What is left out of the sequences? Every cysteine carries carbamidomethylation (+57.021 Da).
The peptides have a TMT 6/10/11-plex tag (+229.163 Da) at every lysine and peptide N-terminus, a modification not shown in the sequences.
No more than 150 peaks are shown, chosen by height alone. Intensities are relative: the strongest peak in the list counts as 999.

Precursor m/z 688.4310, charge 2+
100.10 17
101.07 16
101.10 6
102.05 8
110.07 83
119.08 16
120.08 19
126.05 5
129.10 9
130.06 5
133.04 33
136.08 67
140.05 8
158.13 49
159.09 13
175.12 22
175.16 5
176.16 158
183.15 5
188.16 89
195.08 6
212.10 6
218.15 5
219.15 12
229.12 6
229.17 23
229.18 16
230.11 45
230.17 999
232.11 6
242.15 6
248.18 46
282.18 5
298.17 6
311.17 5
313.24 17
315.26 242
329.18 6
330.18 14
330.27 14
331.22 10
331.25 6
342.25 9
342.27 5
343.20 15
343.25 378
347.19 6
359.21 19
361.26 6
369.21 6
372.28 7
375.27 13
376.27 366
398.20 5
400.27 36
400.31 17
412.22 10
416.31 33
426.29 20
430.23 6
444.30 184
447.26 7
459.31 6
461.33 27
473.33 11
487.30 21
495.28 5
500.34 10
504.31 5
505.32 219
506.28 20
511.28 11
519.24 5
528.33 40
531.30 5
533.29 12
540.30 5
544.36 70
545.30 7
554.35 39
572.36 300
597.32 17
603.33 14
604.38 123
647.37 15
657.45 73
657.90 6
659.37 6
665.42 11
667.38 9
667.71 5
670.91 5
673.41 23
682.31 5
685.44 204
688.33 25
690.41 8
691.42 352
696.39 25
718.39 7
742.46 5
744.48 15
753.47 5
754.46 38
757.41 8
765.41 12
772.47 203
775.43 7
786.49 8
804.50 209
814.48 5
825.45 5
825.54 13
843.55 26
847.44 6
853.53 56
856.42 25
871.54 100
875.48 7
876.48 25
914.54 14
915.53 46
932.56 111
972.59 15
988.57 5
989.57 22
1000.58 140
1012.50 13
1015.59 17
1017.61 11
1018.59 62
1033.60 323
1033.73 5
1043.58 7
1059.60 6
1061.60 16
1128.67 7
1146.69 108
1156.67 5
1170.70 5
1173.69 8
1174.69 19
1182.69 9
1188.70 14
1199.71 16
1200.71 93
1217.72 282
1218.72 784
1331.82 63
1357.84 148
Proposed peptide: LTQLSVEK - 99%
Mods: only the fixed ones; Precursor error: -1.0 ppm; Bonds covered: 7 of 7; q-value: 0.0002; Protein: Uncharacterized protein (NEMVEDRAFT_v1g222100, A7T485); Residues the ladder does not order: none
Fragment annotation: 101.07 = immonium Q, 102.05 = immonium E, 212.10 = int(TQ-H2O), 229.12 = int(VE), 230.11 = int(TQ), 230.17 = intact tag, 242.15 = int(QL), 311.17 = int(QLS-H2O), 315.26 = a1, 329.18 = int(QLS), 343.20 = int(TQL), 343.25 = b1, 376.27 = y1, 416.31 = a2, 426.29 = b2-H2O, 430.23 = int(TQLS), 444.30 = b2, 487.30 = y2-H2O, 505.32 = y2, 544.36 = a3, 554.35 = b3-H2O, 572.36 = b3, 604.38 = y3, 657.45 = a4, 685.44 = b4, 691.42 = y4, 744.48 = a5, 754.46 = b5-H2O, 772.47 = b5, 786.49 = y5-H2O, 804.50 = y5, 843.55 = a6, 853.53 = b6-H2O, 871.54 = b6, 914.54 = y6-H2O, 915.53 = y6-NH3, 932.56 = y6, 972.59 = a7, 1000.58 = b7, 1015.59 = y7-H2O, 1033.60 = y7

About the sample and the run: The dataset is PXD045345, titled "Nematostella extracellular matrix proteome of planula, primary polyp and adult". The biological source of the sample is Nematostella vectensis. Recorded for this sample: material: decellularized mesoglea (extracellular matrix). The protease here was trypsin. Which instrument? Q Exactive.